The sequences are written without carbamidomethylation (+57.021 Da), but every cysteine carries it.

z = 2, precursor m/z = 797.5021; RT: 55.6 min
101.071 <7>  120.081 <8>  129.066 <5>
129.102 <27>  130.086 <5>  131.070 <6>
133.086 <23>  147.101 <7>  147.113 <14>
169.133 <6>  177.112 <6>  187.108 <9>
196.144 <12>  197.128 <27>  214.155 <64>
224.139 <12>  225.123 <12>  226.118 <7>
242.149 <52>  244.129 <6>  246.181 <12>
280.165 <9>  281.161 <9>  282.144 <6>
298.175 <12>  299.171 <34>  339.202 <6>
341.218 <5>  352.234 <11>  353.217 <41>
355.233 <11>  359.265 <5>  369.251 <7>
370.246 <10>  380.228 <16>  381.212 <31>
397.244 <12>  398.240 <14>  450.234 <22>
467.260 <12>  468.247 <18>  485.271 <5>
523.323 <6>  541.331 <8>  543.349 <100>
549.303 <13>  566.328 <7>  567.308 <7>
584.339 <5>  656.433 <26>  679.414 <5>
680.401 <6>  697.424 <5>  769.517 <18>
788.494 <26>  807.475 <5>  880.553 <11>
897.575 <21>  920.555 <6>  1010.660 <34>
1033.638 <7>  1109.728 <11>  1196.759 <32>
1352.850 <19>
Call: QLGVSVIQLLPSLVK 99%
PTMs: none
Formula: C74H132N18O20
Theoretical neutral mass: 1592.9865 Da
Error: +2.0 ppm
Share of listed intensity explained: 79%
Cleavages seen: 12 of 14
Order taken from the database: Q1-L2, P11-S12
Peaks accounted for:
* 147.113 = y1 +K
* 246.181 = y2 +V
* 359.265 = y3 +L
* 543.349 = y5 +PS
* 656.433 = y6 +L
* 769.517 = y7 +L
* 897.575 = y8 +Q
* 1010.660 = y9 +I
* 1109.728 = y10 +V
* 1196.759 = y11 +S
* 1352.850 = y13 +GV
* 242.149 = b2 +QL
* 299.171 = b3 +G
* 398.240 = b4 +V
* 485.271 = b5 +S
* 584.339 = b6 +V
* 697.424 = b7 +I
* 129.102 = y1-H2O
* 130.086 = y1-NH3
* 880.553 = y8-NH3
* 224.139 = b2-H2O
* 225.123 = b2-NH3
* 281.161 = b3-H2O
* 282.144 = b3-NH3
* 380.228 = b4-H2O
* 381.212 = b4-NH3
* 467.260 = b5-H2O
* 468.247 = b5-NH3
* 566.328 = b6-H2O
* 567.308 = b6-NH3
* 679.414 = b7-H2O
* 680.401 = b7-NH3
* 807.475 = b8-H2O
* 920.555 = b9-H2O
* 1033.638 = b10-H2O
* 101.071 = a1
* 214.155 = a2
* 370.246 = a4
* 788.494 = parent-H2O^2+
* 187.108 = int. VS
* 226.118 = int. GVS-H2O
* 244.129 = int. GVS
* 280.165 = int. LPS-H2O
* 298.175 = int. LPS
* 341.218 = int. VIQ
* 355.233 = int. IQL
* 397.244 = int. PSLV

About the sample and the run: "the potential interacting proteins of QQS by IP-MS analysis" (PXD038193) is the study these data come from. In terms of species, the sample is from Arabidopsis thaliana. Recorded for this sample: material: anthers; time: flower stage 12-15; genotype: QQS overexpression (35S:QQS-Flag); extract: anti-FLAG immunoprecipitation. The digestion used trypsin. The peptide ions were fragmented by HCD; the mass spectrometer was LTQ.